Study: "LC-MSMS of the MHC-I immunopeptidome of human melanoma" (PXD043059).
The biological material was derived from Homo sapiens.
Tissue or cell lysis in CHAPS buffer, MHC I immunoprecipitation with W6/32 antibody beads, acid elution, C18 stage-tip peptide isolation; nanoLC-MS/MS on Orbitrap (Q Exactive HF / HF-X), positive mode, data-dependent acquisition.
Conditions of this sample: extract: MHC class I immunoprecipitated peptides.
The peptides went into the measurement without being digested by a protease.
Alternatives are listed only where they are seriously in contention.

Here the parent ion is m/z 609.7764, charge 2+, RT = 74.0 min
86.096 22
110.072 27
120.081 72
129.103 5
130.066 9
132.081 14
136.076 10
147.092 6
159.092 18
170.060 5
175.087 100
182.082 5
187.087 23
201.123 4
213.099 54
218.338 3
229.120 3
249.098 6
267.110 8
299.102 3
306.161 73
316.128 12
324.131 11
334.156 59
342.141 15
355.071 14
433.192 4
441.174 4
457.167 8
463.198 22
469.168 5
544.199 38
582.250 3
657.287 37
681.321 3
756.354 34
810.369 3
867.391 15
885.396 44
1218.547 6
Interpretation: FWEVISDEHG
Posterior probability: 99%
Monoisotopic mass: 1217.5353 Da | Error: +2.4 ppm | Bonds covered: 7 of 9 | Residues whose order the peaks leave open: F1-W2, H9-G10
Fragment ions: 86.096 immonium L/I, 110.072 immonium H, 120.081 immonium F, 159.092 immonium W, 201.123 int(IS), 213.099 y2, 229.120 int(EV), 249.098 int(EH-H2O), 267.110 int(EH), 306.161 a2, 316.128 int(WE), 324.131 y3-H2O, 334.156 b2, 342.141 y3, 457.167 y4, 463.198 b3, 469.168 int(SDEH), 544.199 y5, 657.287 y6, 756.354 y7, 867.391 y8-H2O, 885.396 y8, 1218.547 precursor